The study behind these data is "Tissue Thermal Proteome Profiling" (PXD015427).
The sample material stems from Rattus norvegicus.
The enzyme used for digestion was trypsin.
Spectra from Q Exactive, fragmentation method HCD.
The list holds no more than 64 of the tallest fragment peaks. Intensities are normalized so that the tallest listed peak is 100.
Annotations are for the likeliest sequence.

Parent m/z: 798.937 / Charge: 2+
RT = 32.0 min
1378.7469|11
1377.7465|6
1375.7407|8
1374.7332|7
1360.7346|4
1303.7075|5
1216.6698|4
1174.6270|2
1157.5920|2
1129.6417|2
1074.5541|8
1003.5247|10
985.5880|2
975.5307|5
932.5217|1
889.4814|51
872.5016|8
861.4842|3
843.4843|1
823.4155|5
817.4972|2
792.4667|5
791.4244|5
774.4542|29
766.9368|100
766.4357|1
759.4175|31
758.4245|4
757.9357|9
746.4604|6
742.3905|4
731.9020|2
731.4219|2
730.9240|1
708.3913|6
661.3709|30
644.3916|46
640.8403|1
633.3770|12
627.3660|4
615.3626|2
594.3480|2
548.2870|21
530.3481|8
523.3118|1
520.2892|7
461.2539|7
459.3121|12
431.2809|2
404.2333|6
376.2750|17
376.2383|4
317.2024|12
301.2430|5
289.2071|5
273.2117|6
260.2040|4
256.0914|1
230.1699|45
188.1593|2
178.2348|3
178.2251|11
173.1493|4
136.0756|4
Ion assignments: y1 +K[TMT6plex] 376.2750; y2 +M[Oxidation] 523.3118; y3 +A 594.3480; y4 +N 708.3913; y5 +N[Deamidated] 823.4155; y10^2 640.8403; b1 +[TMT6plex]-S 317.2024; b2 +S 404.2333; b3 +G 461.2539; b4 +S 548.2870; b5 +L 661.3709; b6 +L 774.4542; b7 +N[Deamidated] 889.4814; b8 +N 1003.5247; b9 +A 1074.5541; y2-64 459.3121; y3-64 530.3481; y4-64 644.3916; y5-64 759.4175; y6-64 872.5016; y7-64 985.5880; y9-64 1129.6417; y10-64 1216.6698; b10-64 1157.5920; a1 289.2071; a2 376.2383; a4 520.2892; a5 633.3770; a6 746.4604; a7 861.4842; a8 975.5307; prec-64^2 766.9368; tag ion 230.1699
ID: [TMT6plex]-SSGSLLN[Deamidated]NAM[Oxidation]K[TMT6plex] (99%)
Mods: a TMT 6/10/11-plex tag on the N-terminus, deamidation on N7, oxidation on M10 and a TMT 6/10/11-plex tag on K11 | Explained intensity: 80% | Cleavages seen: 10 of 10 | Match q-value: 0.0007 | Observed mass: 1595.859 Da | Residues the ladder does not order: none